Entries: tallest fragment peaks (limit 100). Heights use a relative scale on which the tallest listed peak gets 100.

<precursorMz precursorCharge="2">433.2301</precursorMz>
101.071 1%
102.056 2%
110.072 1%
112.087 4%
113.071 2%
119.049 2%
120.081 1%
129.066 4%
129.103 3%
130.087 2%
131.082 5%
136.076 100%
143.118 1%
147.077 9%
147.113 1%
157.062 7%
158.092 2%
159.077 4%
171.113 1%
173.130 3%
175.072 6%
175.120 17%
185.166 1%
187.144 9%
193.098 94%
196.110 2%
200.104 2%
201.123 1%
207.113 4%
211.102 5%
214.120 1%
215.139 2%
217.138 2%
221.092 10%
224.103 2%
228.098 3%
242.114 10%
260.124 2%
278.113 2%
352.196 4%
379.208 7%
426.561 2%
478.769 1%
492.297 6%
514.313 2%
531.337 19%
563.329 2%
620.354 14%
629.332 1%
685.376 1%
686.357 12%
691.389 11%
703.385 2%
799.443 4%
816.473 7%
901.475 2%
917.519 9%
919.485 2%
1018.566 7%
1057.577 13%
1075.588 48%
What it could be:
1) SSAGALGFR (99%)
Modifications: none
Elemental formula: C37H60N12O12
Calculated mass: 864.4454 Da
Backbone bonds with an ion: 6 of 8
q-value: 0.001
Source protein: Small ribosomal subunit protein uS11 (rpsK, P04969)
Residues: 47-55
Taxon: Bacillus subtilis
Observed mass: 864.446 Da
Fragment assignments:
112.087 → Imm-R-17
120.081 → Imm-F
147.077 → a2
157.062 → b2-18
158.092 → y1-17
175.072 → b2
175.120 → y1
228.098 → b3-18
379.208 → y3
492.297 → y4
563.329 → y5
620.354 → y6
691.389 → y7

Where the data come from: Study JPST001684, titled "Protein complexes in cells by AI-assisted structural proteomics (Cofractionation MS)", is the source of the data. Organism of origin: Bacillus subtilis subsp. subtilis str. 168. Peptides were produced with trypsin as the protease. The mass spectrometer used for acquisition was Q Exactive.